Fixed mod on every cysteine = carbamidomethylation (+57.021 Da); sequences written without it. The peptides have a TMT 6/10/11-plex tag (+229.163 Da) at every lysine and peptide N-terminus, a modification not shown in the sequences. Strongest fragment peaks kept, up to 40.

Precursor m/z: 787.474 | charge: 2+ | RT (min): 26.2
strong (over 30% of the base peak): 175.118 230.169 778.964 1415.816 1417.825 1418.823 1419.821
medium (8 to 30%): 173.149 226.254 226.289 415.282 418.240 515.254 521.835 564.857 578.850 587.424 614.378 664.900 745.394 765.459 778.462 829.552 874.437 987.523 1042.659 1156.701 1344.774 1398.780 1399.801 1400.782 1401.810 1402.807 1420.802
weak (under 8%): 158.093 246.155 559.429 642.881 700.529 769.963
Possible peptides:
- KIEVNNATAR, 99%
Bond coverage: 8 of 9
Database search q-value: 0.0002
Stretches of unproven order: V4-N5
Labelled peaks:
175.118	y(1)
246.155	y(2)
418.240	y(4)
745.394	y(7)
874.437	y(8)
987.523	y(9)
587.424	b(1)
829.552	b(3)
1042.659	b(5)
521.835	b(5)++
1156.701	b(6)
578.850	b(6)++
614.378	b(7)++
664.900	b(8)++
158.093	y(1)-NH3
515.254	y(5)-NH3
559.429	a(1)
778.462	p-H2O++
778.964	p-NH3++
230.169	tag ion

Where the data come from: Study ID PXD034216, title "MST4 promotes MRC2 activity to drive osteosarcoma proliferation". Source species: Homo sapiens. The digest was prepared with trypsin. Note that the data were acquired on Orbitrap Fusion with HCD fragmentation.